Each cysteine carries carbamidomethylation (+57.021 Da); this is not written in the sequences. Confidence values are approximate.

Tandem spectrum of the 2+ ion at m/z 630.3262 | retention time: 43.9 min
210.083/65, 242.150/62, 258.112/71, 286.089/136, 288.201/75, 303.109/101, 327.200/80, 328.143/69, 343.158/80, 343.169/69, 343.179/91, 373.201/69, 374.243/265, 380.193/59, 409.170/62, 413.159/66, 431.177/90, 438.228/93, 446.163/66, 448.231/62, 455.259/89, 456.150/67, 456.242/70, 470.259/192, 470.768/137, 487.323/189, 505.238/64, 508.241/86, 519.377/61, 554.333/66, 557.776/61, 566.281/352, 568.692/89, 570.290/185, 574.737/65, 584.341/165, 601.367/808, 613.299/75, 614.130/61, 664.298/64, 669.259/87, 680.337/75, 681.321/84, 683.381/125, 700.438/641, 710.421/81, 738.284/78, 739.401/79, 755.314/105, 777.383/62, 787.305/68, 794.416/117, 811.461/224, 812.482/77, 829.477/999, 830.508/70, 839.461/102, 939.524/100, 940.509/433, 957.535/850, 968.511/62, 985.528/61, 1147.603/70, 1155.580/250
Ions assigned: 374.243 = y3, 487.323 = y4, 601.367 = y5, 700.438 = y6, 829.477 = y7, 957.535 = y8, 303.109 = b3, 431.177 = b4, 584.341 = y5-NH3, 811.461 = y7-H2O, 939.524 = y8-H2O, 940.509 = y8-NH3, 470.259 = y8-H2O(2+), 470.768 = y8-NH3(2+), 286.089 = b3-NH3, 413.159 = b4-H2O, 755.314 = b7-H2O, 327.200 = int VNL, 343.158 = int EVN, 455.259 = int NLNI, 456.242 = int EVNL
What it could be: {"NGMQEVNLNIK": "99%"}
Modifications: none | Chemical formula: C52H90N16O18S | Calculated mass: 1258.6340 Da | Error: +3.1 ppm | Bond coverage: 6 of 10 | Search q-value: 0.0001 | Measured neutral mass: 1258.638 Da | Order not shown by the fragments: N1-M3, N9-K11

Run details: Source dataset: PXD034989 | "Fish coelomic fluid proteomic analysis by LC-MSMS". The protease here was trypsin. Data were collected on timsTOF Pro.